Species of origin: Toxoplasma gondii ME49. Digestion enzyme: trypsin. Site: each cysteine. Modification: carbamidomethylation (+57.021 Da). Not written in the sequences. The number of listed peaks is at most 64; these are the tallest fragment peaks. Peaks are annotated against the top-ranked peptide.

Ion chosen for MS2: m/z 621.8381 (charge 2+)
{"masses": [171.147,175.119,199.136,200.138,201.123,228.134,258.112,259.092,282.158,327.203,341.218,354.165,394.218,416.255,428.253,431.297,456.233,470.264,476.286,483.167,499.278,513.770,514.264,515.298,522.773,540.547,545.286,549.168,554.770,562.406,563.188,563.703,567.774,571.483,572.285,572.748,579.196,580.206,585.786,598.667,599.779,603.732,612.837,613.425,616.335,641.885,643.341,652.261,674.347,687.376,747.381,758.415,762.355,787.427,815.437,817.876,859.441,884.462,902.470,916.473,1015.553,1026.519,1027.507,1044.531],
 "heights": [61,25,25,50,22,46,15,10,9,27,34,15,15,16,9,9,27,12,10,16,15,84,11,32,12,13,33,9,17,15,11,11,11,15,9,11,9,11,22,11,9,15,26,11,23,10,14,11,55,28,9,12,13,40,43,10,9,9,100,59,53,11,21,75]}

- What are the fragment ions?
  175.119 = y1 +R | 674.347 = y5 | 787.427 = y6 +I | 394.218 = y6++ | 916.473 = y7 +E | 1044.531 = y8 +Q | 522.773 = y8++ | 327.203 = b3 +VVQ | 1026.519 = y8-H2O | 1027.507 = y8-NH3 | 513.770 = y8-H2O++ | 171.147 = a2 | 612.837 = parent-H2O++ | 470.264 = internal VQEI

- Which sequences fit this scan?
  VVQEIEELQR
How sure: 99%
Other contenders: none close

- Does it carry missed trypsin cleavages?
  Missed sites: 0.

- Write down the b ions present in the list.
  b3.

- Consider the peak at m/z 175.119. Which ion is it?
  The ion observed at m/z 175.119 is y1. It represents the last residue (R), charge 1+.

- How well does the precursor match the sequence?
  From the calculated m/z, 621.8381, an error of +0.1 ppm follows.